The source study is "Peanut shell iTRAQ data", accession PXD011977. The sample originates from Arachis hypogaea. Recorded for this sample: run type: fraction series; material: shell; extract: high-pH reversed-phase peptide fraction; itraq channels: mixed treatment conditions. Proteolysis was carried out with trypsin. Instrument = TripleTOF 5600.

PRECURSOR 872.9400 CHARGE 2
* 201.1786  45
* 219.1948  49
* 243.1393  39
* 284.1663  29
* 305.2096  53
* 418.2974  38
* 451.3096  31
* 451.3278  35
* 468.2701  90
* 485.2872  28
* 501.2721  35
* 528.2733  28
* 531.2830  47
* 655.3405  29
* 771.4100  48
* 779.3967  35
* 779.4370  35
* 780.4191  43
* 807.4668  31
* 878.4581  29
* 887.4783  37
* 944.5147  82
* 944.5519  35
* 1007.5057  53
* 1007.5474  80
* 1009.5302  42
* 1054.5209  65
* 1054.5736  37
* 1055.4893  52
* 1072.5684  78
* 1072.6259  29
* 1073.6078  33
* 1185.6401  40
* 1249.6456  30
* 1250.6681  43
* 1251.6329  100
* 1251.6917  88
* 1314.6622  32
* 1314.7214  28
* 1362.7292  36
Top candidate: TSLEELQGGSLVNLER (fairly high)
Formula: C73H125N21O28
Precursor error: -20.0 ppm
Intensity explained: 24%
Backbone bonds with an ion: 6 of 15
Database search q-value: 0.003
Neutral mass: 1743.865 Da
Order taken from the database: T1-E4, G9-V12, N13-R16
Peak labels:
b3-18 284.1663
y10-17^2+ 528.2733
y4 531.2830
b6-18 655.3405
y8 887.4783
y9 944.5147
y10-18 1054.5736
y10 1072.5684
y11 1185.6401
y12 1314.7214